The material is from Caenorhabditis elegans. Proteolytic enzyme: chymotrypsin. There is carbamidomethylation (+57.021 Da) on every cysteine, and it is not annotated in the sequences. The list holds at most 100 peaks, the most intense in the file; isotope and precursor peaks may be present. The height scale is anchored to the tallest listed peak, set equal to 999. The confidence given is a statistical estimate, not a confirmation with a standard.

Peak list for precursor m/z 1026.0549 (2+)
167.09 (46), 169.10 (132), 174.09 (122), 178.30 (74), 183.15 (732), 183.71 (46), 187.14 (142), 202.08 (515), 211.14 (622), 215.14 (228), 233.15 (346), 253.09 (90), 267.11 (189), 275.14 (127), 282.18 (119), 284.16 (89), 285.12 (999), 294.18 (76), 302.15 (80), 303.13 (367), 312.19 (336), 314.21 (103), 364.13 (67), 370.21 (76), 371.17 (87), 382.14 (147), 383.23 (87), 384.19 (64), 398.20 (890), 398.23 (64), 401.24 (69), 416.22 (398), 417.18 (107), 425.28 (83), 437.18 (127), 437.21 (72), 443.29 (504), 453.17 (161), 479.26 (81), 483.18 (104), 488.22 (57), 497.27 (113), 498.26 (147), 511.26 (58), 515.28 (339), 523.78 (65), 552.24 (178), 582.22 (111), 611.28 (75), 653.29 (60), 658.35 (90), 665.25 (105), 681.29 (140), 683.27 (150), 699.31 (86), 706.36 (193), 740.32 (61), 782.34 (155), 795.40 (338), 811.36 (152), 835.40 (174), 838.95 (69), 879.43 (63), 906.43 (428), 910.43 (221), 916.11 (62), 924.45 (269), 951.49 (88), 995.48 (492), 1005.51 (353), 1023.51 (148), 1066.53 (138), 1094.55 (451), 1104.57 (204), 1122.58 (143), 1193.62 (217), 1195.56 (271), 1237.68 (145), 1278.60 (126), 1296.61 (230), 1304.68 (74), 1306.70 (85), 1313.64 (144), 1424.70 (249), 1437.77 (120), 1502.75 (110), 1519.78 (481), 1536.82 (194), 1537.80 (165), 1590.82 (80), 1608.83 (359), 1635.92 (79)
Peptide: NSTLVVAEHDETKLAPITL
ID confidence: 0.99
Close rivals: n/a
PTMs: none
Elemental formula: C90H151N23O31
Error: +0.3 ppm
Intensity explained: 62%
Bonds covered: 14 of 18
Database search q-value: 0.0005
From protein: Probable electron transfer flavoprotein subunit alpha, mitochondrial (F27D4.1, Q93615)
Residues: 21-39
Taxon: Caenorhabditis elegans
Neutral mass: 2050.095 Da
Fragment assignments:
169.10 internal-AP
174.09 a2
183.15 internal-PI-CO
202.08 b2
211.14 internal-PI
215.14 y2-H2O
233.15 y2
253.09 internal-HD
267.11 internal-EH
275.14 a3
282.18 internal-LAP
285.12 b3-H2O
294.18 internal-PIT-H2O
303.13 b3
312.19 internal-PIT
314.21 internal-TLV
364.13 internal-EHD-H2O
382.14 internal-EHD
383.23 internal-APIT
398.20 b4-H2O
401.24 internal-STLV
416.22 b4
425.28 y4-H2O
437.21 internal-VAEH
443.29 y4
453.17 internal-AEHD
483.18 internal-HDET
497.27 b5-H2O
498.26 b5-NH3
515.28 b5
951.49 b9
1066.53 b10
1195.56 b11
1237.68 y11
1278.60 b12-H2O
1296.61 b12
1424.70 b13
1437.77 y13
1519.78 b14-H2O
1536.82 y14
1537.80 b14
1590.82 b15-H2O
1608.83 b15
1635.92 y15